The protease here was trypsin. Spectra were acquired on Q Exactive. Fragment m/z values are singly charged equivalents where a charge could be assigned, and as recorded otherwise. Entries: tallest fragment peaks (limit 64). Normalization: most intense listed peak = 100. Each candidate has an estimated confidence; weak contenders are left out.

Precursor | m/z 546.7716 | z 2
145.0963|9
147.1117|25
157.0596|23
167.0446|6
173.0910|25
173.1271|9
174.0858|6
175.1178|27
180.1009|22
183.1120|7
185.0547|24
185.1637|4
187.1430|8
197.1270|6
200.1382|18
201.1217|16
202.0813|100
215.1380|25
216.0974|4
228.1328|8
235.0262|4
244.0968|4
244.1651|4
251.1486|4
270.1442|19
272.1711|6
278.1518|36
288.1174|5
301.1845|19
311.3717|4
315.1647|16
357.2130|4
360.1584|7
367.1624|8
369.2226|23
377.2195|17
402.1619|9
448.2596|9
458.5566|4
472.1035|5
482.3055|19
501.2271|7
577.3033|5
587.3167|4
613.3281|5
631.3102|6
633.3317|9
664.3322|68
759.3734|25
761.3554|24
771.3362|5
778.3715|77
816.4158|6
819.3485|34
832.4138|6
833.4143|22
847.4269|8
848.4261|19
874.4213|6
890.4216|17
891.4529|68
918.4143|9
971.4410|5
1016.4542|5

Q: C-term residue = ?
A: Lysine, symbol K.

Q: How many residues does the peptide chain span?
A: 10 residues in total.

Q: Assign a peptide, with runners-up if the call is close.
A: {"SNLNSEAVMK": "99%"}

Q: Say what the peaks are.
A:
* 147.1117 = y1
* 174.0858 = a2
* 185.0547 = b2-NH3
* 200.1382 = internal NL-CO
* 202.0813 = b2
* 228.1328 = internal NL
* 278.1518 = y2
* 288.1174 = internal SEA
* 315.1647 = b3
* 377.2195 = y3
* 402.1619 = internal NSEA
* 448.2596 = y4
* 577.3033 = y5
* 664.3322 = y6
* 778.3715 = y7
* 874.4213 = y8-NH3
* 891.4529 = y8

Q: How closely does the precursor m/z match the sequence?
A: Calc. m/z 546.7713, error +0.5 ppm.

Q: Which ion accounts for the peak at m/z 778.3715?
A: m/z 778.3715: y7, the last 7 residues (NSEAVMK), charge 1+.